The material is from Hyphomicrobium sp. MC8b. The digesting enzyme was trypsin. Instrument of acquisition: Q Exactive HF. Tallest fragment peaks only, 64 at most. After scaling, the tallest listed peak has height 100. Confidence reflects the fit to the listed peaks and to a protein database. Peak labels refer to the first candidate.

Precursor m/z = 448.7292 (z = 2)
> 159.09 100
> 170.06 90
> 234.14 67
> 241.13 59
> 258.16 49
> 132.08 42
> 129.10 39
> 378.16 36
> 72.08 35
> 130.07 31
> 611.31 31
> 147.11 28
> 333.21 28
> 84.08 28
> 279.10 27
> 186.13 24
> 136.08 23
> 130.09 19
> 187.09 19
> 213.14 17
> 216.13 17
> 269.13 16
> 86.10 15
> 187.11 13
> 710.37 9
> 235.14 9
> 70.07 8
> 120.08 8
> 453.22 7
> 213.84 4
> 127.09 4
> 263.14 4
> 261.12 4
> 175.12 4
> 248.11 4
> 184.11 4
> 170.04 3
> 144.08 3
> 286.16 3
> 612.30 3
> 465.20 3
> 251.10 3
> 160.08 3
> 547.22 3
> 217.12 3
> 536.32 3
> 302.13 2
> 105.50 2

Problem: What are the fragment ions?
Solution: 72.08 = immonium V, 84.08 = immonium K-NH3, 129.10 = y1-H2O, 130.09 = y1-NH3, 136.08 = immonium Y, 147.11 = y1, 159.09 = immonium W, 187.11 = int VS, 216.13 = y2-H2O, 217.12 = y2-NH3, 234.14 = y2, 235.14 = int VY-CO, 251.10 = int YD-CO, 258.16 = a2, 263.14 = int VY, 279.10 = int YD, 286.16 = b2, 302.13 = int DVS, 333.21 = y3, 378.16 = int VYD, 465.20 = int YDVS, 611.31 = y5, 710.37 = y6

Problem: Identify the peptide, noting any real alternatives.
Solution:
  WVYDVSK: very high, 99%

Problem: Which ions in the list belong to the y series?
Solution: y1, y2, y3, y5 and y6.

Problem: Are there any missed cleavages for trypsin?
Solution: No missed sites.

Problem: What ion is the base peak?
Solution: m/z 159.09: immonium W, the immonium ion of tryptophan.